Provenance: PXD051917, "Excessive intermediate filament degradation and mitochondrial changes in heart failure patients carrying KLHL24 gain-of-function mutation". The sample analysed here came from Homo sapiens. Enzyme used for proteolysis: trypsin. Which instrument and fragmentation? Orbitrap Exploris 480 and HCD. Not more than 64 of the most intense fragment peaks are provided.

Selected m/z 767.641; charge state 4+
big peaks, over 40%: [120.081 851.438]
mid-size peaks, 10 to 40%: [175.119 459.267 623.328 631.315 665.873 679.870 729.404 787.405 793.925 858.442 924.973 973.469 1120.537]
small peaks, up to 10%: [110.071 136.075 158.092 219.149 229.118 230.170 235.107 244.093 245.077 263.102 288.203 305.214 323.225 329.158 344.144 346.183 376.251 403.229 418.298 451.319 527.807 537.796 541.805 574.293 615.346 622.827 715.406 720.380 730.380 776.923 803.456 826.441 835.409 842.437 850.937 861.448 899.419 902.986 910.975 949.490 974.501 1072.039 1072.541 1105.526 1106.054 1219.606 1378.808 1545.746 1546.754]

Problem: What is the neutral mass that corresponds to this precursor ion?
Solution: The expression (m/z − 1.00728) × 4 evaluates to 3066.535 Da.

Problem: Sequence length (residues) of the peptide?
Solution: A total of 26 residues.

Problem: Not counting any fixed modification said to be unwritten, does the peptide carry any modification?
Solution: Yes, the peptide bears a TMTpro tag on the N-terminus.

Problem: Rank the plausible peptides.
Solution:
1. (+304.21)-AQALDRDGNLVEDFVFDAGVGDIGNR	99%

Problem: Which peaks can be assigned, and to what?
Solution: imm(F) (120.081), y1-NH3 (158.092), y1 (175.119), internal LD (229.118), internal DF-CO (235.107), internal DAG (244.093), internal ED (245.077), internal DF (263.102), cleaved tag (305.214), y3-NH3 (329.158), internal VED (344.144), y3 (346.183), b1 (376.251), y4 (459.267), b7++ (537.796), y5 (574.293), b9++ (623.328), y6 (631.315), b10++ (679.870), b11++ (729.404), y7 (730.380), y8 (787.405), b12++ (793.925), b5 (803.456), b13-H2O++ (842.437), b13++ (851.438), y9 (858.442), b14++ (924.973), y10 (973.469), b15++ (974.501), y11 (1120.537), y12 (1219.606)

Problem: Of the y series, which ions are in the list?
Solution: y1, y3, y4, y5, y6, y7, y8, y9, y10, y11 and y12.

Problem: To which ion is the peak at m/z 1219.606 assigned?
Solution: Assignment for m/z 1219.606: y12, i.e. the last 12 residues (VFDAGVGDIGNR), charge 1+.

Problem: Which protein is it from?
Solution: L-2-hydroxyglutarate dehydrogenase, mitochondrial (L2HGDH, Q9H9P8), residues 406 to 431.

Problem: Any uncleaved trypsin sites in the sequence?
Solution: Cleavage did not occur after R6; the total is 1.